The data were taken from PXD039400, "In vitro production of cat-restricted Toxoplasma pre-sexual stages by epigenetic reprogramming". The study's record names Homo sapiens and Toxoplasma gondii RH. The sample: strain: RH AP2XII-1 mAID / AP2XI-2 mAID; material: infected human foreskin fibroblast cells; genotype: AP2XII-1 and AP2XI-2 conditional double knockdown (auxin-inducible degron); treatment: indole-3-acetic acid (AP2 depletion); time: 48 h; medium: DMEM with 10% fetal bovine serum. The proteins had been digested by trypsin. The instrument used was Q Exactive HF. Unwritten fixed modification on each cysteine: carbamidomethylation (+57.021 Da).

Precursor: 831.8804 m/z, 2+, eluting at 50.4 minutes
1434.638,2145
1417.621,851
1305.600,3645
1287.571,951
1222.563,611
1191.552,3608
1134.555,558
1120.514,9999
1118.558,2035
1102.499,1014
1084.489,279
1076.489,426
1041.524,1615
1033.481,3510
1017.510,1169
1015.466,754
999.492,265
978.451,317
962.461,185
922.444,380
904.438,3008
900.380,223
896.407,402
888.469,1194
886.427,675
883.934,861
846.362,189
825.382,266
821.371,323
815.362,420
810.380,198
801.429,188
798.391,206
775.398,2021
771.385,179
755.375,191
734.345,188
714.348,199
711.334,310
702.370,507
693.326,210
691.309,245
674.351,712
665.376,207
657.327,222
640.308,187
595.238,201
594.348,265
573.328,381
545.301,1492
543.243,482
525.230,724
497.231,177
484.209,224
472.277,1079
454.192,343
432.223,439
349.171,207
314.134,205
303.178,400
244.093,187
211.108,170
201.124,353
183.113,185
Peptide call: EVENASEETELEQR
Assignment confidence: high, 99%
Mods: none; Chemical formula: C66H107N19O31; Mass error: +4.9 ppm; Intensity explained: 68%; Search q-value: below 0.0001; Taxon: Toxoplasma gondii; Measured neutral mass: 1661.746 Da
Matched peaks: a(2) at 201.124, b(2)-H2O at 211.108, int EN at 244.093, y(2) at 303.178, y(3) at 432.223, b(4)-H2O at 454.192, b(5)-H2O at 525.230, b(5) at 543.243, y(4) at 545.301, y(5)-NH3 at 657.327, y(5) at 674.351, y(6) at 775.398, y(7)-H2O at 886.427, y(7) at 904.438, y(8)-H2O at 1015.466, y(8) at 1033.481, y(9)-H2O at 1102.499, y(9) at 1120.514, y(10) at 1191.552, y(11)-H2O at 1287.571, y(11) at 1305.600, y(12)-NH3 at 1417.621, y(12) at 1434.638